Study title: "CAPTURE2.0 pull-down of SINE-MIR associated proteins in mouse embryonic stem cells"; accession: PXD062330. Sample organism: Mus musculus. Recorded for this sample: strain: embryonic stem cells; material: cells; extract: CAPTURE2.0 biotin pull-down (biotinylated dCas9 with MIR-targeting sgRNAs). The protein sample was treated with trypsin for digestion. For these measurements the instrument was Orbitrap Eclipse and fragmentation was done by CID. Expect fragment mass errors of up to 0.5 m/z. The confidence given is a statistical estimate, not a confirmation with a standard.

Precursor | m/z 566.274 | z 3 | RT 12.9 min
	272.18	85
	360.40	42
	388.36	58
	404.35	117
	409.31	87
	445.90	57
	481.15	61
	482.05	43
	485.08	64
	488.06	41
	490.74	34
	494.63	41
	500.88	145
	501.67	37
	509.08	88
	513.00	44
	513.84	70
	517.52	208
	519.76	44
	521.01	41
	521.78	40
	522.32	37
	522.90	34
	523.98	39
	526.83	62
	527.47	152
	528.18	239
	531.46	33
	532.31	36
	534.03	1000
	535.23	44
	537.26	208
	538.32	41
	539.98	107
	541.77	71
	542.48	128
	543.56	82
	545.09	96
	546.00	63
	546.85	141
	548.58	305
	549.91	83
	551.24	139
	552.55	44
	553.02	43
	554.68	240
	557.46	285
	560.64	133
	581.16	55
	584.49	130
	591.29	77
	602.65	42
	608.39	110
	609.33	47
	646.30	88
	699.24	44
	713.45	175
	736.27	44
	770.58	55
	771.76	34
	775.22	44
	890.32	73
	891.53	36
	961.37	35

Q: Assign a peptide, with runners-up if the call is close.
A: [TMT6plex]-ASEEEDAQAQHPR
Estimated probability: 99%

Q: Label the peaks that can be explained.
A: 537.26 y4, 713.45 b11^2, 560.64 parent-H2O^3, 404.35 y7^2, 608.39 y5, 646.30 b4 or y11-H2O^2, 409.31 y3, 272.18 y2, 609.33 y5 iso1, 538.32 y4 iso1, 961.37 b7

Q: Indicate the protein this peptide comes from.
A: Ankyrin repeat domain-containing protein 11 (Ankrd11, E9Q4F7), residues 2353 to 2365.